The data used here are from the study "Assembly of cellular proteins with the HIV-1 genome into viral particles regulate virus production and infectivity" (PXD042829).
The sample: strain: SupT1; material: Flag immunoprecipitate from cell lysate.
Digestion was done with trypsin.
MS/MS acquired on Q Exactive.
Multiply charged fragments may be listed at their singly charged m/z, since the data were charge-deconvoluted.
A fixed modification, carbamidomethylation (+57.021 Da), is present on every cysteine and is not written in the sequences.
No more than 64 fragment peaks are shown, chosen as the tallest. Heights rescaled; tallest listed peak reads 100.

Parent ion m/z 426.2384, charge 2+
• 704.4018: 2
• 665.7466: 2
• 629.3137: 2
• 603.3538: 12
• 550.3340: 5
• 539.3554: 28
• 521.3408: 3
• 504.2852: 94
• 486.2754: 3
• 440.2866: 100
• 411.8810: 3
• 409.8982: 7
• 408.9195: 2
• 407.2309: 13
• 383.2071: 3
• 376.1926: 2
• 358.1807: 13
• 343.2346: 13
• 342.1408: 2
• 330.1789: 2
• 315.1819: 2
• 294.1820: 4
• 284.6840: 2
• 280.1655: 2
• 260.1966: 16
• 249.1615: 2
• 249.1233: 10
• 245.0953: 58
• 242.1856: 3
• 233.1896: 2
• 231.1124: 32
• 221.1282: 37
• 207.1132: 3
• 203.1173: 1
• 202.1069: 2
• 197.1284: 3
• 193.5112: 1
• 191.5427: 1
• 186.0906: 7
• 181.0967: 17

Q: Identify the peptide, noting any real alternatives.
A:
1. FTVPM[+15.9949]LK (secure)

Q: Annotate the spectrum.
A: 197.1284 = internal VP | 221.1282 = a2+ | 231.1124 = b2-H2O+ | 242.1856 = y2-H2O+ | 245.0953 = internal PM[+15.9949] | 249.1233 = b2+ | 260.1966 = y2+ | 330.1789 = b3-H2O+ | 343.2346 = y3-CH4SO+ | 358.1807 = internal PM[+15.9949]L | 407.2309 = y3+ | 440.2866 = y4-CH4SO+ | 486.2754 = y4-H2O+ | 504.2852 = y4+ | 539.3554 = y5-CH4SO+ | 603.3538 = y5+ | 704.4018 = y6+